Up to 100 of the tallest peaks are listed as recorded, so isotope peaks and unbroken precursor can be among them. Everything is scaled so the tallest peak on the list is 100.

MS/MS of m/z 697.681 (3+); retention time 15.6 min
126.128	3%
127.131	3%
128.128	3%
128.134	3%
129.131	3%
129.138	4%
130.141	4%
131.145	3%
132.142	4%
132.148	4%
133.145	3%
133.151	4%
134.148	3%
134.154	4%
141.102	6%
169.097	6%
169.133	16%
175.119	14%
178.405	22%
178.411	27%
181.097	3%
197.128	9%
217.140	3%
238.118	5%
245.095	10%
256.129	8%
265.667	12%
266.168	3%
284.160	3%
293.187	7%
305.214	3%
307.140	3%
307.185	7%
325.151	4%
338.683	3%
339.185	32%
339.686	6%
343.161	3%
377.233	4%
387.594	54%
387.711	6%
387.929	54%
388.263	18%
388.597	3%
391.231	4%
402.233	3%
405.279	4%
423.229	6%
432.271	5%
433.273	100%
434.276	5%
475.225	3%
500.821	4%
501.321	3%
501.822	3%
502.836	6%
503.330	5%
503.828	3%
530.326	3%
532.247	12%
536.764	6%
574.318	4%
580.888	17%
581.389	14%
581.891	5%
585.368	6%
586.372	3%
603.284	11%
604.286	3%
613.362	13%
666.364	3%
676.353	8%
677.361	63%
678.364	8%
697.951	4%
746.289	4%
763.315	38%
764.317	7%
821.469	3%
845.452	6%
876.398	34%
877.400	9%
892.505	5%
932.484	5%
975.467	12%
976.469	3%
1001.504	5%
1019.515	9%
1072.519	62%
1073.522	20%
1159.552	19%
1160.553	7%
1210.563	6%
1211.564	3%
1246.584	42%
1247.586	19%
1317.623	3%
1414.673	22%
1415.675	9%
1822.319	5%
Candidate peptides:
1) (+304.21)-QPM(+15.99)PASSPVIC(+57.02)AGGQDR [99%]
Mods: a TMTpro tag on the N-terminus, oxidation on M3 and carbamidomethylation on C11
Theoretical neutral mass: 2090.0209 Da
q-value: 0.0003
Protein: Poly(rC)-binding protein 1 (PCBP1, Q15365)
Protein positions: 184-200
Species: Homo sapiens
Observed mass: 2090.021 Da
Specificity: one end was not made by the enzyme
Order not fixed by the main ion series: G14-D16
Assigned peaks:
reporter ion: 126.128
reporter ion: 127.131
reporter ion: 128.128
reporter ion: 128.134
reporter ion: 129.131
reporter ion: 129.138
reporter ion: 130.141
reporter ion: 131.145
reporter ion: 132.142
reporter ion: 132.148
reporter ion: 133.145
reporter ion: 133.151
reporter ion: 134.148
reporter ion: 134.154
internal-PA-28: 141.102
internal-PA: 169.097
internal-PV-28: 169.133
y1: 175.119
internal-PV: 197.128
y4^2: 238.118
internal-PM(+15.99): 245.095
internal-PAS: 256.129
internal-SPV: 284.160
whole tag: 305.214
internal-PASS: 343.161
a1: 405.279
b1: 433.273
b1 M+1: 434.276
y4: 475.225
b2: 530.326
y5: 532.247
y10^2: 536.764
y6: 603.284
y6 M+1: 604.286
b3-64: 613.362
b3: 677.361
b3 M+1: 678.364
y7-17: 746.289
y7: 763.315
y7 M+1: 764.317
b5: 845.452
y8: 876.398
y8 M+1: 877.400
b6: 932.484
y9: 975.467
y9 M+1: 976.469
b7-18: 1001.504
b7: 1019.515
y10: 1072.519
y10 M+1: 1073.522
y11: 1159.552
y11 M+1: 1160.553
y12: 1246.584
y12 M+1: 1247.586
y13: 1317.623
y14: 1414.673
y14 M+1: 1415.675

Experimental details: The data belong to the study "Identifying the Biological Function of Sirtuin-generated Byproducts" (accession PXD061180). The material is from Homo sapiens. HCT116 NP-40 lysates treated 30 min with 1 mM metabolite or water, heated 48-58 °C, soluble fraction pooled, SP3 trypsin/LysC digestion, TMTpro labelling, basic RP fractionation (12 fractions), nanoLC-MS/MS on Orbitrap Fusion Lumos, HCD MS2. Conditions of this sample: strain: HCT116; material: cell lysate; extract: soluble fraction after 48-58 °C heat gradient; multiplexed treatments: water control, O-acetyl-ADP-ribose, ADP-ribose, nicotinamide, NAD, AMP (1 mM each). Proteins were proteolysed with trypsin. The spectra come from Orbitrap Fusion Lumos, and fragmentation was by HCD.